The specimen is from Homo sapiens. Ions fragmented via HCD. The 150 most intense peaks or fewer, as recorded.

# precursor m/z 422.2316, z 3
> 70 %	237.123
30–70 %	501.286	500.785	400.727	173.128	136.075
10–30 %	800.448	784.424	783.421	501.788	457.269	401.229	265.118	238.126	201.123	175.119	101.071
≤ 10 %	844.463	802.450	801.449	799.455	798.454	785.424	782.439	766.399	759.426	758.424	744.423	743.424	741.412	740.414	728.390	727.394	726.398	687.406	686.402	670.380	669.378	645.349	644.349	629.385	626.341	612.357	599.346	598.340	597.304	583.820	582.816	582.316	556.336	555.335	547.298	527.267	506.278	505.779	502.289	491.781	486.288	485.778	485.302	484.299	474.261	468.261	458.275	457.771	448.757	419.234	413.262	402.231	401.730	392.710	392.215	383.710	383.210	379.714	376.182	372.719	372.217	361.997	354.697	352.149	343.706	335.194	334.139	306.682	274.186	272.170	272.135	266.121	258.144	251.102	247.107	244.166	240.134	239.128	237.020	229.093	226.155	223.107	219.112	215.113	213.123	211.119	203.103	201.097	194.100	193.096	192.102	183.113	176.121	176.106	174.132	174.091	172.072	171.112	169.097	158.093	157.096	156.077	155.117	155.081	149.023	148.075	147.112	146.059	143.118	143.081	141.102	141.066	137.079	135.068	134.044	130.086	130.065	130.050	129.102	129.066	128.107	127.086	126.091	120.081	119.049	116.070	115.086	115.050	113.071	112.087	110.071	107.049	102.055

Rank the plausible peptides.
TYSLGGGGAARVR
Certainty: 0.99

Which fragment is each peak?
101.071 GA-28 internal
112.087 imm R-17
115.050 GG internal
115.086 AA-28 internal
129.066 GA internal
136.075 imm Y
137.079 imm Y isotope
143.081 AA internal
143.118 LG-28 internal
158.093 y1-17
171.112 LG internal
172.072 GGG internal
173.128 SL-28 internal
174.132 SL-28 internal isotope
175.119 y1
176.121 y1 isotope
183.113 SL-18 internal
201.123 SL internal
223.107 YS-28 internal
229.093 GGGG internal
237.123 a2
238.126 a2 isotope
239.128 a2 2nd isotope
240.134 SLG-18 internal
247.107 b2-18
251.102 YS internal
258.144 SLG internal
265.118 b2
266.121 b2 isotope
274.186 y2
306.682 y6-17(2+)
334.139 b3-18
335.194 y7-17(2+)
343.706 y7(2+)
352.149 b3
372.217 y8(2+)
372.719 y8(2+) isotope
392.215 y9-17(2+)
400.727 y9(2+)
401.229 y9(2+) isotope
401.730 y9(2+) 2nd isotope
402.231 y9(2+) 3rd isotope
413.262 y3-17
448.757 y10-17(2+)
457.269 y10(2+)
457.771 y10(2+) isotope
458.275 y10(2+) 2nd isotope
484.299 y4-17
485.302 y4-17 isotope
491.781 y11-18(2+)
500.785 y11(2+)
501.286 y11(2+) isotope
501.788 y11(2+) 2nd isotope
502.289 y11(2+) 3rd isotope
555.335 y5-17
556.336 y5-17 isotope
582.316 y12(2+)
582.816 y12(2+) isotope
612.357 y6-17
629.385 y6
669.378 y7-17
670.380 y7-17 isotope
686.402 y7
687.406 y7 isotope
726.398 y8-17
743.424 y8
744.423 y8 isotope
783.421 y9-17
784.424 y9-17 isotope
785.424 y9-17 2nd isotope
800.448 y9
801.449 y9 isotope
802.450 y9 2nd isotope

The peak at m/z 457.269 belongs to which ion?
Peak at m/z 457.269, assigned y10(2+): the last 10 residues (LGGGGAARVR), charge 2+.